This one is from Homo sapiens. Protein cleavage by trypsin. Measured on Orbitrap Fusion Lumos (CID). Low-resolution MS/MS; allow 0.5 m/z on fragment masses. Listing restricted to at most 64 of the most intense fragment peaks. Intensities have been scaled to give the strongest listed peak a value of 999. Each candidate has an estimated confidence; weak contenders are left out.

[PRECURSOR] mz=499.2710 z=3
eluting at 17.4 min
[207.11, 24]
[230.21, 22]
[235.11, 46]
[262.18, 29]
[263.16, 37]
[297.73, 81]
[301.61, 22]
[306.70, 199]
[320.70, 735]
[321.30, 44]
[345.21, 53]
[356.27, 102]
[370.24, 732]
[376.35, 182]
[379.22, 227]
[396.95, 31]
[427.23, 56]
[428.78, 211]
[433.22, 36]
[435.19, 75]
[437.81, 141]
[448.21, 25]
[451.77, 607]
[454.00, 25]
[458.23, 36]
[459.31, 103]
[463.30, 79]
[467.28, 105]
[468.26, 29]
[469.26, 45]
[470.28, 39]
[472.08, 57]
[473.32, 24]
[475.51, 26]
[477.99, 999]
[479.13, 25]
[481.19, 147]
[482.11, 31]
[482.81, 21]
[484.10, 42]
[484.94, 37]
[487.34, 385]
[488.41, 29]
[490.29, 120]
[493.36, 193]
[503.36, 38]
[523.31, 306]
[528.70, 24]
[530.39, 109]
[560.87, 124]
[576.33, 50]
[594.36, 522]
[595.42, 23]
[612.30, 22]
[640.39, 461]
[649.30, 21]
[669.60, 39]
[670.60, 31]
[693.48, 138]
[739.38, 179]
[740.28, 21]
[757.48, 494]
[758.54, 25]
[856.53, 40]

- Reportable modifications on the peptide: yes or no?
  Yes, it has a TMT 6/10/11-plex tag on the N-terminus, oxidation on M8 and a TMT 6/10/11-plex tag on K9.

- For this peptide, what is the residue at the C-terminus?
  K (lysine).

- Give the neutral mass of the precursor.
  From (m/z − 1.00728) × 3 we get 1494.791 Da.

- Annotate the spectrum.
  y1 +K(tmt) = 376.35, y2 +M(ox) = 523.31, y3 +A = 594.36, y3²⁺ = 297.73, y4 +Y = 757.48, y4²⁺ = 379.22, y5 +V = 856.53, y5²⁺ = 428.78, b1 +(tmt)-D = 345.21, b3 +TG = 503.36, b4 +H = 640.39, b4²⁺ = 320.70, b5 +V = 739.38, b5²⁺ = 370.24, b6²⁺ +Y = 451.77, b7²⁺ +A = 487.34, b8²⁺ +M(ox) = 560.87, p-H2O³⁺ = 493.36, y3+i = 595.42, b5+i = 740.28, y4+i = 758.54

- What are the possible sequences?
  1. (tmt)-DTGHVYAM(ox)K(tmt) (confidence 99%)

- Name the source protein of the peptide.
  Serine/threonine-protein kinase 38 (STK38, Q15208), residues 110 to 118.